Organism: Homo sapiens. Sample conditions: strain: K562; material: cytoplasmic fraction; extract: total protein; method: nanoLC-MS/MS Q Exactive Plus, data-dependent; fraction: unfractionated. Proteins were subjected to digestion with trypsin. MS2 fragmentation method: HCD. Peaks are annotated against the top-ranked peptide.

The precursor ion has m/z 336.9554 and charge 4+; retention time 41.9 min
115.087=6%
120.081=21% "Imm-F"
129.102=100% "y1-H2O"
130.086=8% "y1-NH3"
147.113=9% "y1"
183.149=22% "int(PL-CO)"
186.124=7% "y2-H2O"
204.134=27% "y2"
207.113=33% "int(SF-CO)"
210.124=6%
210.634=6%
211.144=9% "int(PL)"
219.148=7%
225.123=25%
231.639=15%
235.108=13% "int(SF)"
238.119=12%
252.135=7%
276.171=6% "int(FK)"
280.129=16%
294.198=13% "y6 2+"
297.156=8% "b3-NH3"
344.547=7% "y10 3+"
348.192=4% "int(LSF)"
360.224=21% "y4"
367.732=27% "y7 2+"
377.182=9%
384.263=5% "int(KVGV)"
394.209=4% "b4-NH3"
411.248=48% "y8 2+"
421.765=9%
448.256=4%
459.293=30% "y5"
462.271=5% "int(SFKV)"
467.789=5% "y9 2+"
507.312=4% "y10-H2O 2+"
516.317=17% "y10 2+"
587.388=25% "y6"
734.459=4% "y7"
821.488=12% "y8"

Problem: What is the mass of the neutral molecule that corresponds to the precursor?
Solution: The neutral mass is 1343.792 Da, from (m/z − 1.00728) × 4.

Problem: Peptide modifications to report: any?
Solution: The answer is no.

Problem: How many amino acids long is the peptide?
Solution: Length: 13 residues.

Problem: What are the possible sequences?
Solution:
1) NAKPLSFKVGVGK (prob. 0.99)

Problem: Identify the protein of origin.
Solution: Peptidyl-prolyl cis-trans isomerase FKBP3 (FKBP3, Q00688), residues 158 to 170.

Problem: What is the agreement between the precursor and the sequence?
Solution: m/z calculated: 336.9554. Resulting error: 0.0 ppm.

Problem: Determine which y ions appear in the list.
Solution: y1, y2, y4, y5, y6, y7, y8, y9 and y10.

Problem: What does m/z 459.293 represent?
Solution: The peak at m/z 459.293 is y5: the last 5 residues (VGVGK), charge 1+.